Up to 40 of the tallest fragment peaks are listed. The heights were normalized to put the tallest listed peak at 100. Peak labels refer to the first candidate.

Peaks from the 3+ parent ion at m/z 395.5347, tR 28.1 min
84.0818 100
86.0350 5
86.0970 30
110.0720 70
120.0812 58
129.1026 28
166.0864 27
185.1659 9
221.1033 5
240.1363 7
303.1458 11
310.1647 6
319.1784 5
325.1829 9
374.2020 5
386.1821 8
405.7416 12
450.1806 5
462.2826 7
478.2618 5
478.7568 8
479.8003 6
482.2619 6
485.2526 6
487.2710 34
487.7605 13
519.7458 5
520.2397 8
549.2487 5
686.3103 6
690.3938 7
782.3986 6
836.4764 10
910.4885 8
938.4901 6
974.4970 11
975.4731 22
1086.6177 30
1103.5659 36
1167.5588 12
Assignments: y1 (166.0864), y2 (303.1458), y3 (450.1806), y4 (549.2487), y5 (686.3103), y3-64 (386.1821), y4-64 (485.2526), y8-18^2+ (519.7458), y8-17^2+ (520.2397), b2-17 (240.1363), b2-18^2+ (120.0812), b4-17 (482.2619), b5-17^2+ (310.1647), p-64^3+ (374.2020), Imm-K-17 (84.0818), Imm-L/I (86.0970), Imm-H (110.0720)
First choice: KQLEHVM[Oxidation]HF - 0.99
PTMs: oxidation on M7
Molecular formula: C53H81N15O14S
Monoisotopic mass: 1183.5808 Da
Matched intensity: 55%
Backbone bonds with an ion: 5 of 8
Source protein: Transcription intermediary factor 1-alpha (TRIM24, O15164)
Species: Homo sapiens
Measured neutral mass: 1183.582 Da
Residues the ladder does not order: K1-E4

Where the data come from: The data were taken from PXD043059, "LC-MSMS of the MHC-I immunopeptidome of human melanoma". Material from Homo sapiens was analysed. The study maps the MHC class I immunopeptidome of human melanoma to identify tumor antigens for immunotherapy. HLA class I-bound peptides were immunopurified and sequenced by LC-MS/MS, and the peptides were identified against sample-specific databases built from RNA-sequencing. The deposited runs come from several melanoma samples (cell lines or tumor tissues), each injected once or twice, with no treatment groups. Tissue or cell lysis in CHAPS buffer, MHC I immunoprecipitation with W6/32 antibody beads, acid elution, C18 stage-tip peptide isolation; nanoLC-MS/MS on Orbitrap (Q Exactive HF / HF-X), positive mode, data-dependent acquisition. The sample: extract: MHC class I immunoprecipitated peptides. The analysis was done without digesting the sample with a protease.